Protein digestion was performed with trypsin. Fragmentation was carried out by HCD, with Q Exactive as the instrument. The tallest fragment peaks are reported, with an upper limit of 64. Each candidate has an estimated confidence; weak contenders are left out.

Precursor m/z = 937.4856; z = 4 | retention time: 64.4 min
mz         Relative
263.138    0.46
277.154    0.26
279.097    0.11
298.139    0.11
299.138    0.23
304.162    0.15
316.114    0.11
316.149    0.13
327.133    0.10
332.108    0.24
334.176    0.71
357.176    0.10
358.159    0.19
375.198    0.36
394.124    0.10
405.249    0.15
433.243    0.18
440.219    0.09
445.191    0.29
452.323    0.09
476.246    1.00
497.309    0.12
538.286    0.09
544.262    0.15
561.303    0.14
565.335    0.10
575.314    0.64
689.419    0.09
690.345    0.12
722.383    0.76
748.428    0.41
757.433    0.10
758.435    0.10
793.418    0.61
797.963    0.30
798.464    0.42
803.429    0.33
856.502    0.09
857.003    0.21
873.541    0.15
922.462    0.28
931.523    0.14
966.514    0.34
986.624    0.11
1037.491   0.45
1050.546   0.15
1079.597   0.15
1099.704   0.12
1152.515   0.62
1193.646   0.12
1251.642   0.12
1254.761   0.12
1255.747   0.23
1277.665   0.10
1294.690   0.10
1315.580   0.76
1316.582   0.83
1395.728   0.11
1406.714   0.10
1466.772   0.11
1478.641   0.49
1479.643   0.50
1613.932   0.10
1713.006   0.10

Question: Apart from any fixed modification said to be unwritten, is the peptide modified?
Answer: No, there is none to report.

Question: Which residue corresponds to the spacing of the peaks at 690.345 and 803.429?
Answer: Peak-to-peak difference 113.084; matches leucine or isoleucine (L/I), residue mass 113.084.

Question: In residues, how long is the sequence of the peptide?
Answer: 33 amino acid residues.

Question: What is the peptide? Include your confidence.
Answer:
1) VYAVQELKPLITGTVVLSDELYYDDEAFVTAER (0.99)

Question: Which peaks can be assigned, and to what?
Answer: y2 (304.162) | y3 (375.198) | y4 (476.246) | y5 (575.314) | y6 (722.383) | y7 (793.418) | y8 (922.462) | y9 (1037.491) | y10 (1152.515) | y11 (1315.580) | y12 (1478.641) | b2 (263.138) | b3 (334.176) | b4 (433.243) | b5 (561.303) | b6 (690.345) | b7 (803.429) | b8 (931.523) | b14++ (757.433) | b16++ (856.502) | b14-H2O++ (748.428) | b15-H2O++ (797.963) | a4 (405.249) | int. LY (277.154) | int. YD (279.097) | int. LSD-H2O (298.139) | int. YY-CO (299.138) | int. DEA (316.114) | int. LSD (316.149) | int. YY (327.133) | int. SDE (332.108) | int. VQE (357.176) | int. DEL (358.159) | int. YDD (394.124) | int. LYY (440.219) | int. LSDE (445.191) | int. LKPL (452.323) | b15-H2O++ isotope (798.464) | y11 isotope (1316.582) | y12 isotope (1479.643)

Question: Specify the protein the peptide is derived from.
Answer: N(4)-bis(aminopropyl)spermidine synthase (bpsA, B5Y8E1, Coprothermobacter proteolyticus), residues 312 to 344.

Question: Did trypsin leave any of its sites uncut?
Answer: The peptide contains none.

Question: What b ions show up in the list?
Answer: b2, b3, b4, b5, b6, b7, b8, b14 and b16.

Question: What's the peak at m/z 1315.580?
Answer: The peak at m/z 1315.580 is assigned to y11, which represents the last 11 residues (YDDEAFVTAER), charge 1+.